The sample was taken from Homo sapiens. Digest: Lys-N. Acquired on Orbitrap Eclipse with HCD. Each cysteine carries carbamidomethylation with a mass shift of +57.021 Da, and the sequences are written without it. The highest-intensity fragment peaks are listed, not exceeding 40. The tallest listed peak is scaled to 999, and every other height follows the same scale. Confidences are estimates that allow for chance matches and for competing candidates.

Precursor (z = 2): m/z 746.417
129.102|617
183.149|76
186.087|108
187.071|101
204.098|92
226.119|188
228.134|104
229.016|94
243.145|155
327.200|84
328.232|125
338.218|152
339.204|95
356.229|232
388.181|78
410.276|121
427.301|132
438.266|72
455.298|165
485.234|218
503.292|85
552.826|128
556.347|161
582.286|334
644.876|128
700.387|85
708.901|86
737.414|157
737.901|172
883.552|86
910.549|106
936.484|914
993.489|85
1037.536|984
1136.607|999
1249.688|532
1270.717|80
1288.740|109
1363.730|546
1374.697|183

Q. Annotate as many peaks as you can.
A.
y2: 204.10
y4: 388.18
y5: 485.23
y6: 582.29
y9: 936.48
y10: 1037.54
y11: 1136.61
y12: 1249.69
y13: 1363.73
b2: 243.15
b3: 356.23
b4: 455.30
b5: 556.35
b8: 910.55
b10^2: 552.83
b12: 1288.74
b12^2: 644.88
b13^2: 708.90
y2-H2O: 186.09
y2-NH3: 187.07
b2-NH3: 226.12
b3-H2O: 338.22
b3-NH3: 339.20
b4-NH3: 438.27
b12-H2O: 1270.72
b13-NH3^2: 700.39
a3: 328.23
a4: 427.30
precursor-H2O^2: 737.41
precursor-NH3^2: 737.90
int NI: 228.13
int NIV: 327.20

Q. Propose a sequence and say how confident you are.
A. KNIVTPRTPPPSQG
Assignment confidence: confident

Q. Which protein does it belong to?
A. Myelin basic protein (MBP, P02686), residues 225 to 238.

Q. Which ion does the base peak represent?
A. mz=1136.607; ion=y11; description=the last 11 residues (VTPRTPPPSQG), charge 1+

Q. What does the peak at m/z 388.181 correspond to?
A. m/z 388.181 is due to y4, that is, the last 4 residues (PSQG), charge 1+.